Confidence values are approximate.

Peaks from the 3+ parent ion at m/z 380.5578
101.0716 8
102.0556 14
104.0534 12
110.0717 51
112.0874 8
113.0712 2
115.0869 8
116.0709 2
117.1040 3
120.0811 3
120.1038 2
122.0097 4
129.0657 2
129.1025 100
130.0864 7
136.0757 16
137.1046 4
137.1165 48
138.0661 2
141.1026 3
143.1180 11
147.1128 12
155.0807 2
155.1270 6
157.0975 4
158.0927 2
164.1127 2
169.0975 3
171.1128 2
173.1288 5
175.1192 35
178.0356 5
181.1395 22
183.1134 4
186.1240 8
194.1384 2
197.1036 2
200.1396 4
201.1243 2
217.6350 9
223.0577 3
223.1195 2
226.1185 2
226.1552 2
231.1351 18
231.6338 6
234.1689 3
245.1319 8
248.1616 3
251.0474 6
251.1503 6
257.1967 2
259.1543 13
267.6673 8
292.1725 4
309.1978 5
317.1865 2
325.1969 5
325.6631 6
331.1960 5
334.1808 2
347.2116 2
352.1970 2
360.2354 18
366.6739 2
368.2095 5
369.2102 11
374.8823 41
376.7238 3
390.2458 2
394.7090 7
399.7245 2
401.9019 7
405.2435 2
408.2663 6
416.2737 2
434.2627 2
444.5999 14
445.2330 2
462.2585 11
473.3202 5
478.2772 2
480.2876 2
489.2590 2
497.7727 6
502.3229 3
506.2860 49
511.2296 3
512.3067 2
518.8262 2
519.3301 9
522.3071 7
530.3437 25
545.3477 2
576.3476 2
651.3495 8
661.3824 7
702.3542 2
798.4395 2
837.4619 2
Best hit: KGRHMGIGKR - almost certain, 99%
Precursor mass error: +0.9 ppm
Bond coverage: 8 of 9
Order not fixed by the main ion series: G8-K9
Peaks accounted for:
175.1192  y1
360.2354  y3
473.3202  y4
530.3437  y5
661.3824  y6
331.1960  y6²⁺
798.4395  y7
399.7245  y7²⁺
506.2860  y9²⁺
186.1240  b2
334.1808  b6²⁺
158.0927  y1-NH3
497.7727  y9-NH3²⁺
169.0975  b2-NH3
325.1969  b3-NH3
462.2585  b4-NH3
231.6338  b4-NH3²⁺
325.6631  b6-NH3²⁺
374.8823  p-NH3³⁺
104.0534  M immonium
110.0717  H immonium
112.0874  R-NH3 immonium

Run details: The specimen is from Homo sapiens. Experimental condition: material: cell lysate; method: SILAC, Q Exactive; silac pair: MCF-10A vs MCF-7. Proteins were cut into peptides with trypsin. Tandem mass spectra were obtained by HCD.